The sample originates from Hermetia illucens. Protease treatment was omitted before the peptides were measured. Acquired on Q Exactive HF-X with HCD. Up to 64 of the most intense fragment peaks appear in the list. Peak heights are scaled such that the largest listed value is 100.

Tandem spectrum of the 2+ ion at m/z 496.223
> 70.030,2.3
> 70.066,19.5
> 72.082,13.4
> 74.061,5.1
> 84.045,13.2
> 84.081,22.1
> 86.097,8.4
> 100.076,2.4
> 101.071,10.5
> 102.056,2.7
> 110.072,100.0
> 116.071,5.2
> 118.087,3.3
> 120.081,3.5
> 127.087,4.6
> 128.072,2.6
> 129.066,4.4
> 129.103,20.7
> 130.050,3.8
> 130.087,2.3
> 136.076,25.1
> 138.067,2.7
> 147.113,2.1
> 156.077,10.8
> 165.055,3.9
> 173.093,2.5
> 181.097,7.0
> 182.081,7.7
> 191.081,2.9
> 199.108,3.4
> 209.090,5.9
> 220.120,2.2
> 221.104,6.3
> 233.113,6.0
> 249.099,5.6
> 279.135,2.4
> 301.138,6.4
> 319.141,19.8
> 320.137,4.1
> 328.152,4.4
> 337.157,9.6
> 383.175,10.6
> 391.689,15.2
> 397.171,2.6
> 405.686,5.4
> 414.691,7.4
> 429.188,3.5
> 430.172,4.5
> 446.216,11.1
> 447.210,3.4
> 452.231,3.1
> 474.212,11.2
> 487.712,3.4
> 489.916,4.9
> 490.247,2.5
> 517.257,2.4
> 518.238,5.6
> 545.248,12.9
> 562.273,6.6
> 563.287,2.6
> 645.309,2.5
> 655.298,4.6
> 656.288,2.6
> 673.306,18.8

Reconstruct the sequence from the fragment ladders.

The precursor at m/z 496.223 with charge 2+ has a neutral mass of 990.431 Da.

y ladder, read from the C-terminal end, beginning with water plus a proton (19.018):
y1 182.081: +163.063 = Y
y2 319.141: +137.060 = H
y4 518.238: +199.097 = possibly A + Q
y5 655.298: +137.060 = H
Taking the last y ion from MH+ leaves 336.14 = a stretch of undetermined residues

Take a proton (1.007) as the start and read the b series from the N-terminus:
b2 209.090: +208.083 = possibly A + H
b4 474.212: +265.122 = possibly H + Q
b5 545.248: +71.036 = A
b6 673.306: +128.058 = Q
From the last b ion to the whole peptide (MH+ - H2O): 300.12 = possibly H + Y, or N + W

b 209.090 plus y 655.298 differs from the neutral mass plus two protons by 128.06 = Q

Partial sequence: (208.083 Da)QHAQHY.

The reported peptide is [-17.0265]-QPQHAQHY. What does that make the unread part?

[-17.0265]-QP accounts for the 208.083 gap (calc. 208.085).
The whole peptide comes to 990.431 Da, against 990.431 measured.

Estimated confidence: near certain, 99%
Peaks accounted for:
m/z 70.066: imm(P)
m/z 84.045: a1+
m/z 101.071: imm(Q)
m/z 110.072: imm(H)
m/z 136.076: imm(Y)
m/z 181.097: a2+
m/z 182.081: y1+
m/z 191.081: b2-H2O+
m/z 209.090: b2+
m/z 319.141: y2+
m/z 328.152: y5++
m/z 397.171: b7-NH3++
m/z 405.686: b7++
m/z 429.188: y3-H2O+
m/z 430.172: y3-NH3+
m/z 446.216: a4+
m/z 474.212: b4+
m/z 487.712: precursor-NH3++
m/z 517.257: a5+
m/z 518.238: y4+
m/z 545.248: b5+
m/z 562.273: internal PQHAQ
m/z 645.309: a6+
m/z 655.298: y5+
m/z 656.288: b6-NH3+
m/z 673.306: b6+